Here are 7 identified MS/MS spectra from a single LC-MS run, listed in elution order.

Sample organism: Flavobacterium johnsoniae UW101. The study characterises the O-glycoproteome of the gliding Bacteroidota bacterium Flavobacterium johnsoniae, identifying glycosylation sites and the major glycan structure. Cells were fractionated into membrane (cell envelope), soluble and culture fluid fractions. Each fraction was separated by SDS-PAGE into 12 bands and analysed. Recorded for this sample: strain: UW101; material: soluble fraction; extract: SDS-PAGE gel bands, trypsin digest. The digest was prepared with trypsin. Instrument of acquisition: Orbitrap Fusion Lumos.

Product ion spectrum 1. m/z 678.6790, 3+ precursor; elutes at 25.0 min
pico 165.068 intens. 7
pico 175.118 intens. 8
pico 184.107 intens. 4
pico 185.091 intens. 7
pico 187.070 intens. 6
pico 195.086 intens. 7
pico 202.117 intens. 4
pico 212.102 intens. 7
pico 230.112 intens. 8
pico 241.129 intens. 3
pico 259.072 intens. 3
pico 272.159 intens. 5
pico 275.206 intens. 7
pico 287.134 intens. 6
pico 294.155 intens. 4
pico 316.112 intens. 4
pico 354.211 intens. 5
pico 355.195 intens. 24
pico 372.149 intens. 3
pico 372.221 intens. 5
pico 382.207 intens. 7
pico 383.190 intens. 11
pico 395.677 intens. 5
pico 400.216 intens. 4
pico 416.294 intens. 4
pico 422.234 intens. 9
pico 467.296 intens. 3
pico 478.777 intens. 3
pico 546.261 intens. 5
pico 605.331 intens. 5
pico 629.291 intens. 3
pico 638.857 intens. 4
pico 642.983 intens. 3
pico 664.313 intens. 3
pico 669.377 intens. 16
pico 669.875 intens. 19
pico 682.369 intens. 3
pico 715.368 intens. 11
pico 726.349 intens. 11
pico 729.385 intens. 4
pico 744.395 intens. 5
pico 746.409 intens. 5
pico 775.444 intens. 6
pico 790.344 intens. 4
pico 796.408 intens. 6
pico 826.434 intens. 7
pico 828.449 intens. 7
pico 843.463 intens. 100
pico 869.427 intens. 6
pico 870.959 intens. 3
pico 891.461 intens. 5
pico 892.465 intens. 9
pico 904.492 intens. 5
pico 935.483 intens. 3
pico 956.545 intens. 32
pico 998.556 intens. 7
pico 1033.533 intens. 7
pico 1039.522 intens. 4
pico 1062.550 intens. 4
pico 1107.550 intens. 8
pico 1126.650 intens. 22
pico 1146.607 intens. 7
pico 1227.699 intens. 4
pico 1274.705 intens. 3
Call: M[Oxidation]QENQIKLEEC[Carbamidomethyl]GALVKK, 0.90
Modified residues: oxidation on M1 and carbamidomethylation on C11 | Mass error: -6.6 ppm | Intensity explained: 10% | Species: Flavobacterium johnsoniae | Residues whose order the peaks leave open: M1-I6, C11-V15
Assignments:
  212.10 b2-CH4SO
  259.07 b2-NH3
  275.21 y2
  775.44 y7
  870.96 y15-H2O^2+
  904.49 y8
  935.48 y16-NH3^2+
  1033.53 y9
  1146.61 y10
  1274.71 y11
Another precursor seems to contribute: QTGILPNSELRK, charge 2, m/z 678.38; its peaks: b2 230.11, b3 287.13, b4 400.22, y3 416.29, y6 746.41, y7 843.46, y8 956.55, y10 1126.65, y11 1227.70

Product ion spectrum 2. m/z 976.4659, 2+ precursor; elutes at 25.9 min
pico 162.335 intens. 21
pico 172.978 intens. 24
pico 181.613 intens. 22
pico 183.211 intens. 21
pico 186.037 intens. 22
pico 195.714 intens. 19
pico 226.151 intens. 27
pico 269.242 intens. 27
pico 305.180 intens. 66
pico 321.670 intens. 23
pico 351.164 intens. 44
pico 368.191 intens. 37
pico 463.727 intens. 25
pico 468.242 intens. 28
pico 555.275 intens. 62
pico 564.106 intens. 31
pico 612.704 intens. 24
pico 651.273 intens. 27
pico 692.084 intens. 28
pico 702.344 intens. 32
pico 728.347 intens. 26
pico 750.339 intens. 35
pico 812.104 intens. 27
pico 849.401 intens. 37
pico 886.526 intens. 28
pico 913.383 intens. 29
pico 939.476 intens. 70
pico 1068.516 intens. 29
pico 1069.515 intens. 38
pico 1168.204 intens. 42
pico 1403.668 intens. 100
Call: LNGTYPTHEGEVVSYGTK, 0.90
Modified residues: none | Mass error: -7.7 ppm | Intensity explained: 46% | Species: Flavobacterium johnsoniae | Residues whose order the peaks leave open: L1-Y5, P6-H8, G10-V13, G16-K18
Assignments:
  305.18 y3
  368.19 b4-H2O
  468.24 y4
  555.28 y5
  651.27 internal PTHEGE
  702.34 y13^2+
  939.48 y9
  1068.52 y10
  1069.52 y10 13C
  1403.67 y13

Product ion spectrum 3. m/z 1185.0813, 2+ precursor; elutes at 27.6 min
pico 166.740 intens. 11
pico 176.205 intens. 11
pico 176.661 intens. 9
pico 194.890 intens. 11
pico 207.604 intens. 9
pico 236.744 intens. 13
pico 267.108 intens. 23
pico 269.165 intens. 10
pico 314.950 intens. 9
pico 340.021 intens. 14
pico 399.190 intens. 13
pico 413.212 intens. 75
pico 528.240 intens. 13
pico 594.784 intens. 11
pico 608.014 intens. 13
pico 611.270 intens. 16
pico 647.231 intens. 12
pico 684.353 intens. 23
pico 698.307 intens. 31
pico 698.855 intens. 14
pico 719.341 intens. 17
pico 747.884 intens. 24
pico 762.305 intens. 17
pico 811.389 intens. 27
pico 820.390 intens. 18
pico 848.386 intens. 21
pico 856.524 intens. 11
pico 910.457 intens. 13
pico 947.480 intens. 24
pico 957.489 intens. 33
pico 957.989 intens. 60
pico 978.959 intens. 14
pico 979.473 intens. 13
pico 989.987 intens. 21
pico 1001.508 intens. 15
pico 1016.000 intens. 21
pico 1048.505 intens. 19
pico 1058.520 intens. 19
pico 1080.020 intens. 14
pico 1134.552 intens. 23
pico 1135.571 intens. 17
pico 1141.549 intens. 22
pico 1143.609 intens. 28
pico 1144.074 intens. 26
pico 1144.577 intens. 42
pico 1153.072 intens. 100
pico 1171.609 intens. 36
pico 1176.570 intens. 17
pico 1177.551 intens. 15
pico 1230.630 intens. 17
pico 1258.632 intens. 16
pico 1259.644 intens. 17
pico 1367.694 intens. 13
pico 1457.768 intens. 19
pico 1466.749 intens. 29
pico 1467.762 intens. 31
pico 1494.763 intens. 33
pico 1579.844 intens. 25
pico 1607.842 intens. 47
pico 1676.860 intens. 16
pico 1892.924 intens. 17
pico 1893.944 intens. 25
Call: YLDGNREPIISHVISM[Oxidation]DHEK, 0.90
Modified residues: oxidation on M16 | Mass error: -0.0 ppm | Intensity explained: 47% | Species: Flavobacterium johnsoniae | Residues whose order the peaks leave open: Y1-R6, P8-I9, H12-V13, S15-M16, H18-K20
Assignments:
  413.21 y3
  528.24 y4
  698.31 y6-CH4SO
  719.34 b6
  747.88 b13^2+
  762.31 y6
  811.39 y7-CH4SO
  820.39 a7
  848.39 b7
  910.46 y8-CH4SO
  1058.52 b9
  1134.55 y10-CH4SO
  1143.61 a10
  1153.07 precursor-CH4SO^2+
  1171.61 b10
  1176.57 precursor-NH3^2+
  1258.63 b11
  1259.64 b11 13C
  1457.77 y13-CH4SO
  1494.76 b13
  1579.84 a14
  1607.84 b14
  1676.86 b15-H2O

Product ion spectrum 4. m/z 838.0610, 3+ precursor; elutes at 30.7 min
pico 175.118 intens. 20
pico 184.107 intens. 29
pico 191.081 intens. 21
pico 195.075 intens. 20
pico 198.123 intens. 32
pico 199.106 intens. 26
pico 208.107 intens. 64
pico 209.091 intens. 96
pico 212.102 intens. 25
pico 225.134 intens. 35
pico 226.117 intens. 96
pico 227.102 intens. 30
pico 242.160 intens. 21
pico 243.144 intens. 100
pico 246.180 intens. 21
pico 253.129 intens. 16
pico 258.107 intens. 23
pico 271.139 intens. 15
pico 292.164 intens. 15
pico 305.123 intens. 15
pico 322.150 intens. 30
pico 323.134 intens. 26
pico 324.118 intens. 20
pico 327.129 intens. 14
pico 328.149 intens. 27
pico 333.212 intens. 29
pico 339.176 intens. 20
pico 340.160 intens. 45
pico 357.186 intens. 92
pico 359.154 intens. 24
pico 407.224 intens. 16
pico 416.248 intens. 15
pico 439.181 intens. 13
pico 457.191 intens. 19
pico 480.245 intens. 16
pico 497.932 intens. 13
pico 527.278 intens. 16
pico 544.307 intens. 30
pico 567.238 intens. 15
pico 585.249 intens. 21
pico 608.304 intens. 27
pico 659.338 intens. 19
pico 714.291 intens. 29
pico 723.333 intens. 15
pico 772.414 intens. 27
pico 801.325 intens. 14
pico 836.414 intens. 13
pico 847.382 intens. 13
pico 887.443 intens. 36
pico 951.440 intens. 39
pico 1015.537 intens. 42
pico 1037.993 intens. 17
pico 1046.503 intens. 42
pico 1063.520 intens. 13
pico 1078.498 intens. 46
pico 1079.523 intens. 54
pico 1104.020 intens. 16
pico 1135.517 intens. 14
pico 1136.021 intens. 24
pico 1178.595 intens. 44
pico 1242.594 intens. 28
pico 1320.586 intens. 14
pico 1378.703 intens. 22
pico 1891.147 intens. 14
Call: NKNPETEQESLYKDLDQM[Oxidation]SVK, 0.99
Modified residues: oxidation on M18 | Mass error: -7.4 ppm | Intensity explained: 58% | Species: Flavobacterium johnsoniae | Residues whose order the peaks leave open: N1-K2, P4-L11, V20-K21
Assignments:
  225.13 b2-H2O
  226.12 b2-NH3
  243.14 b2
  246.18 y2
  328.15 internal PET
  333.21 y3
  339.18 b3-H2O
  340.16 b3-NH3
  357.19 b3
  359.15 internal TEQ
  416.25 y4-CH4SO
  457.19 internal PETE
  480.25 y4
  544.31 y5-CH4SO
  585.25 internal PETEQ
  608.30 y5
  714.29 internal PETEQE
  723.33 y6
  772.41 y7-CH4SO
  836.41 y7
  887.44 y8-CH4SO
  951.44 y8
  1015.54 y9-CH4SO
  1046.50 y18-CH4SO^2+
  1078.50 y18^2+
  1079.52 y9
  1135.52 y19^2+
  1136.02 y19^2+ 13C
  1178.60 y10-CH4SO
  1242.59 y10

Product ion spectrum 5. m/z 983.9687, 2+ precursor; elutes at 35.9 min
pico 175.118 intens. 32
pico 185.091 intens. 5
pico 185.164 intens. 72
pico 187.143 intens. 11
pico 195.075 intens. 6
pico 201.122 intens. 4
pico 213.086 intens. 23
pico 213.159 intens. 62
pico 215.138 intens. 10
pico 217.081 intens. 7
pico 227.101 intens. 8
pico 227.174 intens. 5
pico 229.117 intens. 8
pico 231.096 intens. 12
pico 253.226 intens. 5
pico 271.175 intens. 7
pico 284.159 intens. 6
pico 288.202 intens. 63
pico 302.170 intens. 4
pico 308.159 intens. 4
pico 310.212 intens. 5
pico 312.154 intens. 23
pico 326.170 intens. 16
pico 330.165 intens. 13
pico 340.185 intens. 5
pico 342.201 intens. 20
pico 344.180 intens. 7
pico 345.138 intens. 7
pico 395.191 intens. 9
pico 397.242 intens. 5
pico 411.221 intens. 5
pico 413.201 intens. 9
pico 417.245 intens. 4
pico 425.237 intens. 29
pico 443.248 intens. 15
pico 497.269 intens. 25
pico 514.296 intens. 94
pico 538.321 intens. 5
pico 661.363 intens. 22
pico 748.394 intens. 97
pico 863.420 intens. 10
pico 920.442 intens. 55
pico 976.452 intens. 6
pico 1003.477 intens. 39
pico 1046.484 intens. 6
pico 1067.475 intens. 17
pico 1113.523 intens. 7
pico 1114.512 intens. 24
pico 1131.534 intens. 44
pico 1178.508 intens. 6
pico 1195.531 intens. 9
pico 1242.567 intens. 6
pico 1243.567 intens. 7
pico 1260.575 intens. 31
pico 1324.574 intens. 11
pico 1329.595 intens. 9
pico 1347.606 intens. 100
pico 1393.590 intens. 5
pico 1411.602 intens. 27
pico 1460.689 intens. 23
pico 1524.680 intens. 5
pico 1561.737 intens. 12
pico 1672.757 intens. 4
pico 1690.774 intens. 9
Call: LVETLSEQM[Oxidation]GDSFPEIR, 0.99
Modified residues: oxidation on M9 | Mass error: -6.4 ppm | Intensity explained: 90% | Species: Flavobacterium johnsoniae | Residues whose order the peaks leave open: L1-V2
Assignments:
  175.12 y1
  185.16 a2
  187.14 internal TL-CO
  201.12 internal LS
  213.09 internal ET-H2O
  213.16 b2
  215.14 internal TL
  217.08 internal SE
  227.10 internal PE
  229.12 internal VE
  231.10 internal ET
  271.18 y2-NH3
  284.16 internal TLS-H2O
  288.20 y2
  302.17 internal TLS
  312.15 internal VET-H2O
  326.17 internal ETL-H2O
  330.17 internal VET
  340.19 internal PEI
  342.20 b3
  344.18 internal ETL
  345.14 internal SEQ
  417.25 y3
  425.24 b4-H2O
  443.25 b4
  497.27 y4-NH3
  514.30 y4
  538.32 b5-H2O
  661.36 y5
  748.39 y6
  863.42 y7
  920.44 y8
  1003.48 y9-CH4SO
  1067.48 y9
  1131.53 y10-CH4SO
  1178.51 y10-NH3
  1195.53 y10
  1260.58 y11-CH4SO
  1324.57 y11
  1347.61 y12-CH4SO
  1393.59 y12-H2O
  1411.60 y12
  1460.69 y13-CH4SO
  1524.68 y13
  1561.74 y14-CH4SO
  1690.77 y15-CH4SO

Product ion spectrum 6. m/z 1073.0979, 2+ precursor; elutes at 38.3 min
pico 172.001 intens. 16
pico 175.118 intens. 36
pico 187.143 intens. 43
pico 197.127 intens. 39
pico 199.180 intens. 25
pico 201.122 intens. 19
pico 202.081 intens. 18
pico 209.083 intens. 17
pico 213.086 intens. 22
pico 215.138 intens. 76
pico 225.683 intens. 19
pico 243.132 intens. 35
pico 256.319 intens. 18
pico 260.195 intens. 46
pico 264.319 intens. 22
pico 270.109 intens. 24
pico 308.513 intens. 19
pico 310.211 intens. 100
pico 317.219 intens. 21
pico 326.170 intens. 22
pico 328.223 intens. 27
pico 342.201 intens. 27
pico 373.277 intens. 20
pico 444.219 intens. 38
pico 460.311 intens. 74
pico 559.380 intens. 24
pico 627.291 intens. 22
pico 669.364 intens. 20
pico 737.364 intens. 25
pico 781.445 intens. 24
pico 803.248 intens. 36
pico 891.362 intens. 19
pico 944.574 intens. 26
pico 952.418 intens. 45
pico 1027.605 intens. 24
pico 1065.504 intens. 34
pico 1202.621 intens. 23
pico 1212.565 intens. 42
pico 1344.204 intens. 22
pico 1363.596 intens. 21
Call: ITLLDKNQQM[Oxidation]ANSLVSLLK, 0.90
Modified residues: oxidation on M10 | Mass error: -2.9 ppm | Intensity explained: 50% | Species: Flavobacterium johnsoniae | Residues whose order the peaks leave open: I1-T2, L4-M10, A11-S13, L18-K19
Assignments:
  187.14 a2
  197.13 b2-H2O
  201.12 internal SL
  202.08 internal NS
  215.14 b2
  260.20 y2
  310.21 b3-H2O
  328.22 b3
  342.20 internal LLD
  373.28 y3
  460.31 y4
  559.38 y5
  737.36 b13^2+
  781.45 b7-NH3
  944.57 y9
  1027.61 y10-CH4SO

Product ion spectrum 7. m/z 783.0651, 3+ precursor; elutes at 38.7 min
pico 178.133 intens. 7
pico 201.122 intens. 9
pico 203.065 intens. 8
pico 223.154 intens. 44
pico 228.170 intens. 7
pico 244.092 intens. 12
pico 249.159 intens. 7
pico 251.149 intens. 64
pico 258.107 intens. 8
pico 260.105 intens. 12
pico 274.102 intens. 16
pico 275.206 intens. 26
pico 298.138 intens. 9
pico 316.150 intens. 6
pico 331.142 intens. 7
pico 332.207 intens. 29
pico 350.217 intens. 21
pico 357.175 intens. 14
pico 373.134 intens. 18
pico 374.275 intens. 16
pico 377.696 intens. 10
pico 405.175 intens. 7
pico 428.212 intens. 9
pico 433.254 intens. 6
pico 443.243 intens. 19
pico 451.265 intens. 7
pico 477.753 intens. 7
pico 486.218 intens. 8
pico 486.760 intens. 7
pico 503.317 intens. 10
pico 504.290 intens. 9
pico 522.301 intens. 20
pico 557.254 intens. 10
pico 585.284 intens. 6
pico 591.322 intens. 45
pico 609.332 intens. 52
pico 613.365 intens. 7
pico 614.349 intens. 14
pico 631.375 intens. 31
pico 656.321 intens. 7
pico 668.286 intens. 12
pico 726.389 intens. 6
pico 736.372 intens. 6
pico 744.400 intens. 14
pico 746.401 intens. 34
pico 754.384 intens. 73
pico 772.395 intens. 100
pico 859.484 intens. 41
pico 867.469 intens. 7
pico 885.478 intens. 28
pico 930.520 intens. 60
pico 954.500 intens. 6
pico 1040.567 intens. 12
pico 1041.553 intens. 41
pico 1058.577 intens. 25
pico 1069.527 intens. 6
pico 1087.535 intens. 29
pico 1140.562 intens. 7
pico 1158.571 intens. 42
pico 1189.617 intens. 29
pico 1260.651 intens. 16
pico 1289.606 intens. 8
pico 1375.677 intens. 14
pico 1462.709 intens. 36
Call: HLVTASYISDAMQALDQEVKK, 0.99
Modified residues: none | Mass error: -6.6 ppm | Intensity explained: 95% | Species: Flavobacterium johnsoniae | Residues whose order the peaks leave open: H1-L2
Assignments:
  201.12 internal VT
  203.07 internal SD
  223.15 a2
  228.17 internal VK
  244.09 internal DQ
  251.15 b2
  258.11 internal QE
  260.11 internal MQ
  274.10 internal SDA
  275.21 y2
  298.14 internal ISD-H2O
  316.15 internal ISD
  331.14 internal AMQ
  332.21 b3-H2O
  350.22 b3
  357.18 internal LDQ
  373.13 internal DQE
  374.28 y3
  377.70 b7-H2O^2+
  428.21 internal QALD
  433.25 b4-H2O
  443.24 b8^2+
  451.27 b4
  477.75 b9-H2O^2+
  486.22 internal LDQE
  486.76 b9^2+
  503.32 y4
  504.29 b5-H2O
  522.30 b5
  591.32 b6-H2O
  609.33 b6
  613.37 y5-H2O
  614.35 y5-NH3
  631.38 y5
  744.40 a7
  746.40 y6
  754.38 b7-H2O
  772.40 b7
  859.48 y7
  867.47 b8-H2O
  885.48 b8
  930.52 y8
  954.50 b9-H2O
  1040.57 y9-H2O
  1041.55 y9-NH3
  1058.58 y9
  1069.53 b10-H2O
  1087.54 b10
  1140.56 b11-H2O
  1158.57 b11
  1189.62 y10
  1260.65 y11
  1289.61 b12
  1375.68 y12
  1462.71 y13